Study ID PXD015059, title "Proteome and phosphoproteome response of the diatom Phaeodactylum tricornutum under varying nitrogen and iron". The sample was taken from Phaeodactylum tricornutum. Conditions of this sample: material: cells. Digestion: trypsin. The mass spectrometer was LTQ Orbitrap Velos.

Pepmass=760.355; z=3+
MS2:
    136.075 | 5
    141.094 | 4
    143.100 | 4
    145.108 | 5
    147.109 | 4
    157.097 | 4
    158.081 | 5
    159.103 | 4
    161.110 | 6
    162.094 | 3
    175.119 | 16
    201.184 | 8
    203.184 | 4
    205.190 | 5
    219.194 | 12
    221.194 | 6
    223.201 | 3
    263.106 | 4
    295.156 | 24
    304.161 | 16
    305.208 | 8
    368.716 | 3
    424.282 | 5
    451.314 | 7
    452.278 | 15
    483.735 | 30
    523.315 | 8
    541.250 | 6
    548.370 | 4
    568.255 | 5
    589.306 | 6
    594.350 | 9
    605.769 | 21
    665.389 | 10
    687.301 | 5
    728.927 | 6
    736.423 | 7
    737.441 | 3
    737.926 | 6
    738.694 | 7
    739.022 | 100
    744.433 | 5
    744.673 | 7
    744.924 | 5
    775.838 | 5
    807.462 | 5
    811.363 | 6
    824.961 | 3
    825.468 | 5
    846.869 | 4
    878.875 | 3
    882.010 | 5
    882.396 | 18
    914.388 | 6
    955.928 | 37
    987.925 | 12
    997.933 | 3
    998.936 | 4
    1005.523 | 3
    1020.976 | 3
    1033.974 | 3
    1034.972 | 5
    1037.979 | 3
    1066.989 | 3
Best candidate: (+304.21)-FAAAAAM(+15.99)DEDYVDREER
Probability: 99%
Mods: an iTRAQ 8-plex tag on the N-terminus and oxidation on M7; Calculated monoisotopic mass: 2278.0479 Da; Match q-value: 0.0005; Protein: W2 domain-containing protein (PHATRDRAFT_44383, B7FTX2); Location: 466-482; Neutral mass: 2278.043 Da; Order not shown by the fragments: M7-D8, Y11-D13, R14-E15
Marked peaks:
136.075	Y immonium
175.119	y1+
295.156	y4++
304.161	y2+
424.282	a1+
452.278	b1+
483.735	y7++
523.315	b2+
541.250	y8++
589.306	y4+
594.350	b3+
605.769	y9++
665.389	b4+
687.301	y5-NH3+
736.423	b5+
739.022	parent-CH4SO+++
807.462	b6+
846.869	y15-CH4SO++
878.875	y15++
882.396	y16-CH4SO++
914.388	y16++
1005.523	b8-CH4SO+